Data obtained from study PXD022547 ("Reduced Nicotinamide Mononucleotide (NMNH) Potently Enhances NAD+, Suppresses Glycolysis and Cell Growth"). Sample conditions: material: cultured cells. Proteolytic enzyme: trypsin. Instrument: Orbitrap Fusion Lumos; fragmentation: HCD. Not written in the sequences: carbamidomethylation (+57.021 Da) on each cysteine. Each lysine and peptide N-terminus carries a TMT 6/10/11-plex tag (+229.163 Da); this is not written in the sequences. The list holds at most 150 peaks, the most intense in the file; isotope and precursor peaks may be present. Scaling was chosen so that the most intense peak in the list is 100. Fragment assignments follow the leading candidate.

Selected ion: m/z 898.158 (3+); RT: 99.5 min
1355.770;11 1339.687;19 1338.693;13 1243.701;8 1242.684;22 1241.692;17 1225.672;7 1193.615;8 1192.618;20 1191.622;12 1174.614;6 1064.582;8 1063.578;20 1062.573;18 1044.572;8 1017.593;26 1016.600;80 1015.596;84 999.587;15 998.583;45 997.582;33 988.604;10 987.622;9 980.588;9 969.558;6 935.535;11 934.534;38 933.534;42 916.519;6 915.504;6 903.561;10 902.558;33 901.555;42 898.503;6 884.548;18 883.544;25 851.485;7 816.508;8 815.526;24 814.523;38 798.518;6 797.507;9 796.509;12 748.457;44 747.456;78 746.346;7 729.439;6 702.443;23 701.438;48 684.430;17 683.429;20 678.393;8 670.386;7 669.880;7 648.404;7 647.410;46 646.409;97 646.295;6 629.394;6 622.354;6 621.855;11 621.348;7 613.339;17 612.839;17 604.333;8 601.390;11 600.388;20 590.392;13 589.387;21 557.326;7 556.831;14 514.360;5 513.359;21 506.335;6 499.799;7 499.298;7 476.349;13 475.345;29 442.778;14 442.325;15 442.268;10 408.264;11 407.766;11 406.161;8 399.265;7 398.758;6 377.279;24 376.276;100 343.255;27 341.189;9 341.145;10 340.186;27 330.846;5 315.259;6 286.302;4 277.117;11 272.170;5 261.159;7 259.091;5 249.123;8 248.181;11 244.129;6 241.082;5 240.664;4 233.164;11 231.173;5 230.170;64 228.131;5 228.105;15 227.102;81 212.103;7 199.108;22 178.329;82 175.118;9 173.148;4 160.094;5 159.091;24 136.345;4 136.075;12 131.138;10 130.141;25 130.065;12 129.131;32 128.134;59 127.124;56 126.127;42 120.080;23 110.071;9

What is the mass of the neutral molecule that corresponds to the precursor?
In daltons, 2691.452, from (m/z − 1.00728) × 3.

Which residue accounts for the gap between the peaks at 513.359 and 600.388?
Gap 87.029: serine (S), residue mass 87.032.

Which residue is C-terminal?
Lysine (K).

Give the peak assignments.
376.276 is y1, 646.409 is y4, 1015.596 is b8, 227.102 is int(PE), 1016.600 is b8 isotope, 747.456 is y5, 230.170 is whole tag, 128.134 is tag reporter, 127.124 is tag reporter, 701.438 is b5, 647.410 is y4 isotope, 748.457 is y5 isotope, 901.555 is b7, 126.127 is tag reporter, 933.534 is y6, 814.523 is b6, 934.534 is y6 isotope, 902.558 is b7 isotope, 997.582 is b8-H2O, 129.131 is tag reporter, 475.345 is y2, 340.186 is int(PEL), 343.255 is b1, 883.544 is b7-H2O, 130.141 is tag reporter, 159.091 is immonium W, 377.279 is y1 isotope, 815.526 is b6 isotope, 120.080 is immonium F, 702.443 is b5 isotope, 199.108 is int(PE-CO), 589.387 is y3, 513.359 is b3, 600.388 is b4, 683.429 is b5-H2O, 1063.578 is y7 isotope, 1339.687 is y9 isotope, 884.548 is b7-H2O isotope, 1062.573 is y7, 1241.692 is b10, 684.430 is b5-H2O isotope, 442.325 is b2, 228.105 is int(PE) isotope, 590.392 is y3 isotope, 476.349 is y2 isotope, 1338.693 is y9, 1191.622 is y8, 796.509 is b6-H2O, 233.164 is int(LF-CO), 277.117 is int(FE), 601.390 is b4 isotope, 935.535 is y6 2nd isotope, 341.145 is int(NPE), 903.561 is b7 2nd isotope, 131.138 is tag reporter, 341.189 is int(PEL) isotope, 797.507 is b6-H2O isotope, 406.161 is int(FEE), 249.123 is int(FE-CO), 1064.582 is y7 2nd isotope, 1044.572 is y7-H2O, 261.159 is int(LF), 212.103 is int(NP), 729.439 is y5-H2O, 315.259 is a1, 259.091 is int(EE), 241.082 is int(EE-H2O), 514.360 is b3 isotope, 231.173 is whole tag isotope, 160.094 is immonium W isotope

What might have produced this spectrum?
1. IVASTLSNPELFEEWTGNVK - 99%

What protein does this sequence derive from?
Aspartate aminotransferase, cytoplasmic (GOT1, P17174), residues 306 to 325.

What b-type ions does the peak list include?
b1, b2, b3, b4, b5, b6, b7, b8 and b10.

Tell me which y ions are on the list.
y1, y2, y3, y4, y5, y6, y7, y8 and y9.

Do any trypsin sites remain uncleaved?
Zero.